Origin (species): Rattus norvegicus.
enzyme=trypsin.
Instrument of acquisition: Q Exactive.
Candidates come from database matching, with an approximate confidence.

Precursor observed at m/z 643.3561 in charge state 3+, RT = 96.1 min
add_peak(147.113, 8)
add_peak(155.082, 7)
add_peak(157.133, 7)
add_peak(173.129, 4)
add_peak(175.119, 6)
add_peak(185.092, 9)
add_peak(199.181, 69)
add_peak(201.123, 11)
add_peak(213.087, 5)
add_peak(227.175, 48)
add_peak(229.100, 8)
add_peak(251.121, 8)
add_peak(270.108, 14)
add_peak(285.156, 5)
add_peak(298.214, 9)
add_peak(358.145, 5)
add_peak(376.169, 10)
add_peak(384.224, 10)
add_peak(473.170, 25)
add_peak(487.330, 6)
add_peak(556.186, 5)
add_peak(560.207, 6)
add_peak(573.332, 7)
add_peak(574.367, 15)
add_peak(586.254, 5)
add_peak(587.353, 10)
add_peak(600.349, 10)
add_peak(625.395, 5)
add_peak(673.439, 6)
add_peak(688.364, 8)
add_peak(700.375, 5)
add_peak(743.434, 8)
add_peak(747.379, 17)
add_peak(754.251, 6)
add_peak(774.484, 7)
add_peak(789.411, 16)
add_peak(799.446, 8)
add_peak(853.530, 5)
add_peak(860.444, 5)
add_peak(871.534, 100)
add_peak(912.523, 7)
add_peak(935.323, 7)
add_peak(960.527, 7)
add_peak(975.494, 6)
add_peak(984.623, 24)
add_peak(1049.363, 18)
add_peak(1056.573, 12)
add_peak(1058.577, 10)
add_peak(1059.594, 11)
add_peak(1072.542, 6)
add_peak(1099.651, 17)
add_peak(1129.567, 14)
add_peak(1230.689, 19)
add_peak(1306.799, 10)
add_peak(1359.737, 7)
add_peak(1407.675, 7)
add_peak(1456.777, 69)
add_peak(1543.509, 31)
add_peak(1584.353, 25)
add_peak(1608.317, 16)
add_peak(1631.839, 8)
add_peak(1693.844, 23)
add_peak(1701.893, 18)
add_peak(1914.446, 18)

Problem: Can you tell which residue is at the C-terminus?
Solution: That is lysine (K).

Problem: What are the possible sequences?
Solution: IIASSPEMDLPTVSALRK
Chance of being right: 0.99

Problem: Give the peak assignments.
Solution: y8 = 871.534, a2 = 199.181, y13 = 1456.777, b2 = 227.175, int PEMD = 473.170, y9 = 984.623, y11 = 1230.689, y16 = 1701.893, y10 = 1099.651, y5 = 574.367, int TV = 201.123, int SP = 185.092, b3 = 298.214, y1 = 147.113, y12 = 1359.737, y7 = 774.484, y4 = 487.330, y6 = 673.439, y8-H2O = 853.530, int PEM = 358.145, int PEMDL = 586.254, int TV-CO = 173.129
Further peaks fit a co-eluting peptide: DMHGDSEYNIMFGPDIC[Carbamidomethyl]GPGTKK/4 at m/z 643.04, with b5 = 556.186, y6 = 587.353, y7 = 747.379, b8 = 935.323, y9 = 975.494, b9 = 1049.363, y10 = 1072.542, y11 = 1129.567, y13 = 1407.675